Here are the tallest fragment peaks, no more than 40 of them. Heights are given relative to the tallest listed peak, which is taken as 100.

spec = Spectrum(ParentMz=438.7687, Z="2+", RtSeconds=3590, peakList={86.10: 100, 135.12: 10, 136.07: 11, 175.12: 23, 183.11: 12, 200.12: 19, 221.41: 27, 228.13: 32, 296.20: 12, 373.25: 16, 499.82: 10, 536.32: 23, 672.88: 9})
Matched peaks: 175.12 [y(1)], 373.25 [y(3)], 536.32 [y(4)], 228.13 [b(2)], 86.10 [Imm-L/I], 136.07 [Imm-Y]
Call: INIYVVR - firm, 99%
Calculated mass: 875.5229 Da
Error: -0.0 ppm
Intensity explained: 67%
Cleavages seen: 4 of 6
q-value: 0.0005
Precursor neutral mass: 875.523 Da

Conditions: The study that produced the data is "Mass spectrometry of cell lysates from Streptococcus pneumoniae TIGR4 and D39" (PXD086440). Species listed for the study: Streptococcus pneumoniae TIGR4 and Streptococcus pneumoniae D39. Sample conditions: strain: TIGR4; genotype: wild type; material: cell lysate; extract: size-exclusion fractions 4-5, >10 kDa, SDS-PAGE band. Protease: trypsin. Spectra from Q Exactive HF.